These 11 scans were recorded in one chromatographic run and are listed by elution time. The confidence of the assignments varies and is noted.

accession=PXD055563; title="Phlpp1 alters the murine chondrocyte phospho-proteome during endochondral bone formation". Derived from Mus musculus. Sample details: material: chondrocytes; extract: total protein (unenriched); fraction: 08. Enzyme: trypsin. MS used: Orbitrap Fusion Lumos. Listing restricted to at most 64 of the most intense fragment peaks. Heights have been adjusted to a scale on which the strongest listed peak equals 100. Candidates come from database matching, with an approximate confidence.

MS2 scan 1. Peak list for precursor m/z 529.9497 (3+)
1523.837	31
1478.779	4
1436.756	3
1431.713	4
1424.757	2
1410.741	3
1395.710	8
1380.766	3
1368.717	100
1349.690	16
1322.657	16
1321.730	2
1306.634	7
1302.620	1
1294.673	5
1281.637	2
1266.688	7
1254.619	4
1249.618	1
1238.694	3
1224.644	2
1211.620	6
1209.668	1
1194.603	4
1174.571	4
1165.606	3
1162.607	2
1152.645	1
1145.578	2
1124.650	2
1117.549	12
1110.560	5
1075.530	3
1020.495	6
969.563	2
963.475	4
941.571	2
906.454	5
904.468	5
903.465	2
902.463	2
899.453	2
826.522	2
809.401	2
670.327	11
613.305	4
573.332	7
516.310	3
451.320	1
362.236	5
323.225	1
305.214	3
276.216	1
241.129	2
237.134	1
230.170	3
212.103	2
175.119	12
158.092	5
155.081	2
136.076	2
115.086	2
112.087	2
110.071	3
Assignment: [TMTpro]-GPGGPR[Dimethyl]GGPSGGM[Oxidation]R
Reliability: long shot
Peak identities: immonium R-NH3 112.09 | y1-NH3 158.09 | y1 175.12 | whole tag 305.21 | b1 362.24 | b3 516.31 | b4 573.33 | y7-CH4SO 613.31 | y8-CH4SO 670.33 | a10 1124.65 | b10 1152.65 | y13-CH4SO 1162.61 | b11 1209.67 | a12 1238.69 | b12 1266.69 | b13-H2O 1395.71

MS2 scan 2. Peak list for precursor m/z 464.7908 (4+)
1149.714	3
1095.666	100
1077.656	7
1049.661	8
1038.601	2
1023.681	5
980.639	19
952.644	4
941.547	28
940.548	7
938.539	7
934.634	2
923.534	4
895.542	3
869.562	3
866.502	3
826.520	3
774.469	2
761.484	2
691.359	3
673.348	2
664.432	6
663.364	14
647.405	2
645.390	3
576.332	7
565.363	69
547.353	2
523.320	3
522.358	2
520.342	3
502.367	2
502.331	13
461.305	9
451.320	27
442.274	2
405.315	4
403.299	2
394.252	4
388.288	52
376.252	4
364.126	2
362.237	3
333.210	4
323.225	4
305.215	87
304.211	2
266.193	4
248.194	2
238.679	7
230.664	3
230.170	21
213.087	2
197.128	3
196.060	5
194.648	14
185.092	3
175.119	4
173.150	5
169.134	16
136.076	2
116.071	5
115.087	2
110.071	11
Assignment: [TMTpro]-KDK[TMTpro]DPVNK[TMTpro]
Reliability: toss-up
Lower-ranked matches: K[TMTpro]DK[TMTpro]DPVNK[TMTpro] [long shot]
Peak identities for the leading candidate: whole tag 305.22 | a1 405.32 | y1 451.32 | a2 520.34 | y2-H2O 547.35 | y2 565.36 | int K[TMTpro]DP 645.39 | y3-NH3 647.41 | int DK[TMTpro]D 663.36 | y3 664.43 | y4 761.48 | a3 952.64 | b3 980.64 | b4-H2O 1077.66 | b4 1095.67

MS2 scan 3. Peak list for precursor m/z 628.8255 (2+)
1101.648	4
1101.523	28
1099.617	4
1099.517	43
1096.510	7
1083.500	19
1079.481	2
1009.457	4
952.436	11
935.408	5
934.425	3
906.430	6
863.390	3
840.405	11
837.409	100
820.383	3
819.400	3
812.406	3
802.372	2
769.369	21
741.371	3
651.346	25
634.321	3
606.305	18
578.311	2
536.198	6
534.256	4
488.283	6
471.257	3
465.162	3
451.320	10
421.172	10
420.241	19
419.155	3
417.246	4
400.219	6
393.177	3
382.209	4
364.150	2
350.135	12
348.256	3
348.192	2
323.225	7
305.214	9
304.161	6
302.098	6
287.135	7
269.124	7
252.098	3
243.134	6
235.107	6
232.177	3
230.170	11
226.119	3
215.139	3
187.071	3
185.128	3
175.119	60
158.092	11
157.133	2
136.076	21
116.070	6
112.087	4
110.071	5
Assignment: [TMTpro]-N[Deamidated]GEYALER
Reliability: near certain
Intensity explained: 63% | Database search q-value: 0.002
Peak identities: immonium R-NH3 112.09 | immonium Y 136.08 | int AL-CO 157.13 | y1-NH3 158.09 | y1 175.12 | int AL 185.13 | int GE 187.07 | int LE-CO 215.14 | int YA 235.11 | int LE 243.13 | y2-NH3 287.14 | y2 304.16 | whole tag 305.21 | int YAL 348.19 | int GEY 350.14 | int EYA 364.15 | y3-NH3 400.22 | y3 417.25 | b1 420.24 | int GEYA 421.17 | y4-NH3 471.26 | y4 488.28 | a3 578.31 | b3 606.31 | y5-NH3 634.32 | y5 651.35 | a4 741.37 | b4 769.37 | a5 812.41 | y7-H2O 819.40 | y7-NH3 820.38 | y7 837.41 | b5 840.41

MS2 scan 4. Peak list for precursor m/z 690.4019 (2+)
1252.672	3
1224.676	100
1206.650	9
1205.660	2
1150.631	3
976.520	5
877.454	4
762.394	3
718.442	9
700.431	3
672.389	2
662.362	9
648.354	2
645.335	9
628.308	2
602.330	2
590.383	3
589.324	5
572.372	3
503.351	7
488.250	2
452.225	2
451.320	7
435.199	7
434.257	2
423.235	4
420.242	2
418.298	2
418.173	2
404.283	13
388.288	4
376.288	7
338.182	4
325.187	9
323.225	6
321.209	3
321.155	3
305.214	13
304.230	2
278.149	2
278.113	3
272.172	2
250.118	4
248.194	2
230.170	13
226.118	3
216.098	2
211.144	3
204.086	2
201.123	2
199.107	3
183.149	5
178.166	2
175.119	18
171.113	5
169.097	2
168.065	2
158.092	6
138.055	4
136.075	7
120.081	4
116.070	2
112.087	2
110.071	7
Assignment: [TMTpro]-VVSQPLNYR
Reliability: near certain
Intensity explained: 38% | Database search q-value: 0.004
Peak identities: immonium R-NH3 112.09 | immonium Y 136.08 | y1-NH3 158.09 | y1 175.12 | whole tag 305.21 | y2-NH3 321.16 | int PLN 325.19 | y2 338.18 | a1 376.29 | b1 404.28 | y3-NH3 435.20 | y3 452.23 | int PLNY 488.25 | b2 503.35 | b3-H2O 572.37 | b3 590.38 | y5-NH3 645.34 | y5 662.36 | b4-H2O 700.43 | b4 718.44 | y7 877.45 | y8 976.52

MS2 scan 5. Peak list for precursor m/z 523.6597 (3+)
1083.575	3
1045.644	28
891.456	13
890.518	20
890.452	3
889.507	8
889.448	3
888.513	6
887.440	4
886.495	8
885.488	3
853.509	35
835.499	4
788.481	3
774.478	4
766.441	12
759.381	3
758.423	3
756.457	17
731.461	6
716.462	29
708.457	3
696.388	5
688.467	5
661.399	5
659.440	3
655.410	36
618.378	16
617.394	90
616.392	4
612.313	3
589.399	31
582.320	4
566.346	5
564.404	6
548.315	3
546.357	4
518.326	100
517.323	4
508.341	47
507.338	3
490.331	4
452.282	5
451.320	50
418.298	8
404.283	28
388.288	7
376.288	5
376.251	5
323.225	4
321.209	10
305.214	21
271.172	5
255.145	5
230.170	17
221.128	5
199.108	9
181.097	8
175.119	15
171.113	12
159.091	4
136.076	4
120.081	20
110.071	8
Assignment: [TMTpro]-VNVVPTFGK[TMTpro]
Reliability: near certain
Intensity explained: 65% | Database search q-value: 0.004
Peak identities: immonium F 120.08 | int PT-CO 171.11 | int PT-H2O 181.10 | int PT 199.11 | whole tag 305.21 | a1 376.29 | b1 404.28 | y1 451.32 | a2 490.33 | y2 508.34 | y7-H2O++ 517.32 | b2 518.33 | a3 589.40 | b3 617.39 | y3 655.41 | a4 688.47 | b4 716.46 | y4 756.46 | y5-H2O 835.50 | y5 853.51

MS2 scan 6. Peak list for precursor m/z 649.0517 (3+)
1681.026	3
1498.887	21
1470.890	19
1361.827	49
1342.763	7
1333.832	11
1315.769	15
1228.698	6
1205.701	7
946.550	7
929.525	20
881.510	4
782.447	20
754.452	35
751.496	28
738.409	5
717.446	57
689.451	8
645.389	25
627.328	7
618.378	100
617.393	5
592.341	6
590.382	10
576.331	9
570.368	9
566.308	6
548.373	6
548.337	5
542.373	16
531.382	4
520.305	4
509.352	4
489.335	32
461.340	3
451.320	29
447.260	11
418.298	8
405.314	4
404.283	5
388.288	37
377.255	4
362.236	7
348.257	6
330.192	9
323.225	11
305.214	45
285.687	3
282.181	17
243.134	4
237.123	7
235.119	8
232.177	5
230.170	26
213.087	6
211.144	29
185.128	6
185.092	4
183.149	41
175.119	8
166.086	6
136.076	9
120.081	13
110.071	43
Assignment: [TMTpro]-ALEVPDK[TMTpro]HPLAF
Reliability: near certain
Intensity explained: 54% | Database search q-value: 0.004
Peak identities: immonium H 110.07 | immonium F 120.08 | y1 166.09 | y2 237.12 | int PLA 282.18 | whole tag 305.21 | a1 348.26 | y4 447.26 | a2 461.34 | b2 489.34 | a3 590.38 | b3 618.38 | int PDK[TMTpro] 645.39 | a4 689.45 | b4 717.45 | int PDK[TMTpro]H 782.45 | b6 929.53 | y8 1228.70 | a7 1333.83 | b7 1361.83 | a8 1470.89 | b8 1498.89

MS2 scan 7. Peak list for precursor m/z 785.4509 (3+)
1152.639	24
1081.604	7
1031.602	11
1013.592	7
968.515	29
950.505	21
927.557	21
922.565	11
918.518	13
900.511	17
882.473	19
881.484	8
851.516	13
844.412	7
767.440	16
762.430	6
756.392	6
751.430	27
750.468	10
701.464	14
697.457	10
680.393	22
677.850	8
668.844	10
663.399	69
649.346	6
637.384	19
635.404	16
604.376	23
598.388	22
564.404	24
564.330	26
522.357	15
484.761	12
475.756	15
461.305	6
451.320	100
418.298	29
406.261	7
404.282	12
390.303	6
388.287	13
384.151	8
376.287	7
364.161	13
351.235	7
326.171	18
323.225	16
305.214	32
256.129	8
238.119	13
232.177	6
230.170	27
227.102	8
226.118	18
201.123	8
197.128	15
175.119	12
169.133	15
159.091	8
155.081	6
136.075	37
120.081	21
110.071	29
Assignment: [TMTpro]-TTGVPASLPVEFTIDAK[TMTpro]
Reliability: near certain
Intensity explained: 39% | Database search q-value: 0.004
Peak identities: immonium F 120.08 | int PAS-H2O 238.12 | int PAS 256.13 | whole tag 305.21 | int PVE 326.17 | b1 406.26 | y1 451.32 | y2 522.36 | b3 564.33 | a4 635.40 | y3 637.38 | b4 663.40 | y4 750.47 | y11++ 762.43 | y5 851.52 | b7-H2O 900.51 | b7 918.52 | b8-H2O 1013.59 | b8 1031.60

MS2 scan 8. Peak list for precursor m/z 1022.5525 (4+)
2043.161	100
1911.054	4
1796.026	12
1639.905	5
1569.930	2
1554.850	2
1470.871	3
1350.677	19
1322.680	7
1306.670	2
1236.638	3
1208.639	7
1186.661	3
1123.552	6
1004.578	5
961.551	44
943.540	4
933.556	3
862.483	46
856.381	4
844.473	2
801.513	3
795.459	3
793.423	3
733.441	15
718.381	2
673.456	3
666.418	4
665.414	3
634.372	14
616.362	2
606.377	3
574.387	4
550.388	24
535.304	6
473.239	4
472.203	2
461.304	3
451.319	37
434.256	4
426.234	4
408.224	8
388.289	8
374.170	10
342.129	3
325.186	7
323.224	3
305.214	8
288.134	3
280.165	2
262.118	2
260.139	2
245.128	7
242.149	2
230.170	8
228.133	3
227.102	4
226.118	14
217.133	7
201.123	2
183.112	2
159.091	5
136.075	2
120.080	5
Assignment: LTRPGSSYFNLNPFEVLQIDPEVTDEEIK[TMTpro]K[TMTpro]
Reliability: very likely
Intensity explained: 21% | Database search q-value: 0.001
Peak identities: immonium F 120.08 | immonium Y 136.08 | whole tag 305.21 | y1 451.32 | b10 1123.55 | a11 1208.64 | b11 1236.64 | a12 1322.68 | b12 1350.68 | y7 1470.87 | y8 1569.93 | y10 1796.03 | y11 1911.05

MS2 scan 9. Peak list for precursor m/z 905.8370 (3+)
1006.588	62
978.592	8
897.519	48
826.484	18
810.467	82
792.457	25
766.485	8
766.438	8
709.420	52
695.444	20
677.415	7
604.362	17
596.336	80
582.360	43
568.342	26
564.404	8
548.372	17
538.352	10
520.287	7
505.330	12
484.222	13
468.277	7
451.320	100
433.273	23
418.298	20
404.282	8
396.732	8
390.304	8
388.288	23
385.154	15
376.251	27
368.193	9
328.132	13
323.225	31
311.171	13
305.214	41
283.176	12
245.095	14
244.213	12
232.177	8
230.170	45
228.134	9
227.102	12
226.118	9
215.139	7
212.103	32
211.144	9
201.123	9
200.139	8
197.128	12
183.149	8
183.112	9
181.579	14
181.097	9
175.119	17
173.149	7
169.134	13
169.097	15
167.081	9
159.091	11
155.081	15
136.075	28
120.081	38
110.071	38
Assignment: [TMTpro]-AGYITPVP[Oxidation]GGVGPMTVAMLMK[TMTpro] selected as M+1
Reliability: toss-up
Lower-ranked matches: [TMTpro]-AGYITPVPGGVGPM[Oxidation]TVAMLMK[TMTpro] selected as M+1 [long shot]
Peak identities for the leading candidate: immonium Y 136.08 | int GP 155.08 | int PV-CO 169.13 | int TV-H2O 183.11 | int PV 197.13 | int TV 201.12 | int IT 215.14 | whole tag 305.21 | int GVGP 311.17 | b1 376.25 | b2 433.27 | y1 451.32 | a3 568.34 | y2 582.36 | b3 596.34 | y3 695.44 | b4 709.42 | b5-H2O 792.46 | b5 810.47 | y4 826.48 | y5 897.52 | a7 978.59 | b7 1006.59

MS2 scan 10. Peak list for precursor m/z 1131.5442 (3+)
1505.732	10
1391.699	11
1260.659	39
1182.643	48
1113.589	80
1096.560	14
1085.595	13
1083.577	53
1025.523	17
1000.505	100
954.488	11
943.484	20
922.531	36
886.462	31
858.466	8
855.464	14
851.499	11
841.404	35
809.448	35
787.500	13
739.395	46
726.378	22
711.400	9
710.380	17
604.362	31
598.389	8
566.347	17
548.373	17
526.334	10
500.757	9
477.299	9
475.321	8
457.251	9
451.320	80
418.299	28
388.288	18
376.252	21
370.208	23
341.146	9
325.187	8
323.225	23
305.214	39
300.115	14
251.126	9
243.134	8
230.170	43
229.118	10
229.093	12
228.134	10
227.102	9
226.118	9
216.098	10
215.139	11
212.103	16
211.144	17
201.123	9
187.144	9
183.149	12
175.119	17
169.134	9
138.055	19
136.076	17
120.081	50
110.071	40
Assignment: [TMTpro]-ATDFFGGIFMNNTTDVEMAAIDC[Carbamidomethyl]DK[TMTpro] selected as M+1
Reliability: near certain
Intensity explained: 52% | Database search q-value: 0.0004
Peak identities: immonium F 120.08 | int VE-CO 201.12 | int NT 216.10 | int GGI 228.13 | int NN 229.09 | int VE 229.12 | whole tag 305.21 | b1 376.25 | y1 451.32 | b2 477.30 | y2 566.35 | a4 711.40 | y3 726.38 | b4 739.40 | y4 841.40 | a5 858.47 | b5 886.46 | b6 943.48 | y5 954.49 | b7 1000.51 | y6 1025.52 | a8 1085.60 | y7 1096.56 | b8 1113.59 | b9 1260.66 | b10 1391.70 | b11 1505.73

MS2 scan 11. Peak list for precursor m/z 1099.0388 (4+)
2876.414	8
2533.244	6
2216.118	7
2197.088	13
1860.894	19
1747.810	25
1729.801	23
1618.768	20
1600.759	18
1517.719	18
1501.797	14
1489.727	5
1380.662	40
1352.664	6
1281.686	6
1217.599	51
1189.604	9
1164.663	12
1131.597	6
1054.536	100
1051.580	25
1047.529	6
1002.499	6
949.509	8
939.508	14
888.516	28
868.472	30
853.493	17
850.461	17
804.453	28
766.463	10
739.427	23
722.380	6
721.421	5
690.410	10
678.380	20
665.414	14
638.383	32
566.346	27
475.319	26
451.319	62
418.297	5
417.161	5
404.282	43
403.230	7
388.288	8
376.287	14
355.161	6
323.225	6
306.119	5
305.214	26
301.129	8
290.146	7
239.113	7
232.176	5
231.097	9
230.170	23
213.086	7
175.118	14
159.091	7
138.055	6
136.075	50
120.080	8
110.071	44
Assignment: [TMTpro]-VAYTEADYYHTELWMEQALTQLEEGELSTVDK[TMTpro] and a sodium ion in place of a proton (+21.982 Da), position not fixed by the fragments
Reliability: very likely
Peak identities: immonium H 110.07 | immonium Y 136.08 | immonium W 159.09 | int TE-H2O 213.09 | int TE 231.10 | int HT 239.11 | int YH 301.13 | whole tag 305.21 | a1 376.29 | b1 404.28 | int TEAD 417.16 | y1 451.32 | b2 475.32 | y2 566.35 | b3 638.38 | y3 665.41 | b4-H2O 721.42 | b4 739.43 | y4 766.46 | b5-H2O 850.46 | y5 853.49 | b5 868.47 | b6 939.51 | b7 1054.54 | a8 1189.60 | b8 1217.60 | y9 1281.69 | a9 1352.66 | b9 1380.66 | a10 1489.73 | b10 1517.72 | b11-H2O 1600.76 | b11 1618.77 | b12-H2O 1729.80 | b12 1747.81 | b13 1860.89 | y17 2216.12 | y19 2533.24 | y22 2876.41